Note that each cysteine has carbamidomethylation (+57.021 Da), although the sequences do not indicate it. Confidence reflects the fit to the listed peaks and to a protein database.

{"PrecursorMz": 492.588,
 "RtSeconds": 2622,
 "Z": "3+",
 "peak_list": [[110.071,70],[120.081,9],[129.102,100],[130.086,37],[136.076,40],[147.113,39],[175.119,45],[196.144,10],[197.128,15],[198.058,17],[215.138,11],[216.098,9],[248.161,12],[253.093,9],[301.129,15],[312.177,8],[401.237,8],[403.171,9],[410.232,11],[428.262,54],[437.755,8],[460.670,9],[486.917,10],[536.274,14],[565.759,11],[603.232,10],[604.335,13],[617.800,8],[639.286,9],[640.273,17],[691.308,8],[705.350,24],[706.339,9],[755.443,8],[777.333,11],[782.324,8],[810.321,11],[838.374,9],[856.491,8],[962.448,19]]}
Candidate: QLYHDSKNELTK (prob. 99%)
Molecular formula: C64H102N18O22; Calculated mass: 1474.7416 Da; Explained intensity: 51%; Backbone bonds with an ion: 6 of 11; From protein: Golgb1 protein (Golgb1, B2RWW2); Location: 2286-2297; Species: Mus musculus; Measured neutral mass: 1474.742 Da; Order taken from the database: Q1-L2, H4-D5, S6-K7, N8-L10
Interpreted peaks:
110.07  H immonium
129.10  y1-18
130.09  y1-17
136.08  Y immonium
147.11  y1
248.16  y2
410.23  y7^2+
486.92  parent-17^3+
536.27  y9^2+
604.34  y5
617.80  y10^2+
639.29  b5-18
640.27  b5-17

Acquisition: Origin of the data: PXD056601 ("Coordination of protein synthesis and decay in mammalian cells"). The sample analysed here came from Mus musculus. The protease used was trypsin. The mass spectrometer used was Orbitrap Exploris 480, with HCD as the fragmentation method.